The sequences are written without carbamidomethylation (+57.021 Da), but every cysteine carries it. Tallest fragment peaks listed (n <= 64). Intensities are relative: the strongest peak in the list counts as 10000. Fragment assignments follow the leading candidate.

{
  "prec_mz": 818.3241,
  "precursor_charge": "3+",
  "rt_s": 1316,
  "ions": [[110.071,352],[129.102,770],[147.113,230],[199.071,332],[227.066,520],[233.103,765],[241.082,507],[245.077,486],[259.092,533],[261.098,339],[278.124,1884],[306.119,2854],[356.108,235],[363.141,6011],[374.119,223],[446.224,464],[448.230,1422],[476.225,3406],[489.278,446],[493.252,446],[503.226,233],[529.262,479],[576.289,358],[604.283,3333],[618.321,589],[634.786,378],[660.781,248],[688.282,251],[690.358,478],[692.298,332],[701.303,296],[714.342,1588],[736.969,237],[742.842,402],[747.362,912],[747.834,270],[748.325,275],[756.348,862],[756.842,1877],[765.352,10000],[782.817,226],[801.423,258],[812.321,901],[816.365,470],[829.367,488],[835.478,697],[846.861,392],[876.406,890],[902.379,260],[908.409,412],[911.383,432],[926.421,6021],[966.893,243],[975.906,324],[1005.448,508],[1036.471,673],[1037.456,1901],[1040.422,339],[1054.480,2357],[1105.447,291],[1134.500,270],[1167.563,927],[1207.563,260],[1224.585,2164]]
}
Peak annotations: 147.113 = y1 +K, 489.278 = y4 +GRE, 618.321 = y5 +E, 747.362 = y6 +E, 876.406 = y7 +E, 1005.448 = y8 +E, 503.226 = y8(2+), 1134.500 = y9 +E, 660.781 = y11(2+) +GE, 782.817 = y13(2+) +ED, 846.861 = y14(2+) +K, 911.383 = y15(2+) +E, 975.906 = y16(2+) +E, 1040.422 = y17(2+) +E, 736.969 = y18(3+) +E, 245.077 = b2 +ED, 374.119 = b3 +E, 129.102 = y1-H2O, 902.379 = y15-H2O(2+), 966.893 = y16-H2O(2+), 227.066 = b2-H2O, 356.108 = b3-H2O, 812.321 = prec-H2O(3+)
Likeliest peptide: EDEEEEKEDGEEEEEEGREK
Match confidence: probable
Alternative assignments: -
Modified residues: none | Elemental formula: C95H145N25O51 | Theoretical neutral mass: 2451.9521 Da | Precursor mass error: -0.7 ppm | From protein: Cyclic nucleotide-gated channel beta-1 (CNGB1, Q28181) | Location: 358-377 | Organism: Bos taurus | Neutral mass: 2451.950 Da

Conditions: The sample analysed here came from Bos taurus. Sample details: material: rod outer segment membranes. Cleaved with trypsin. MS instrument: Orbitrap Exploris 480 | fragmentation: HCD.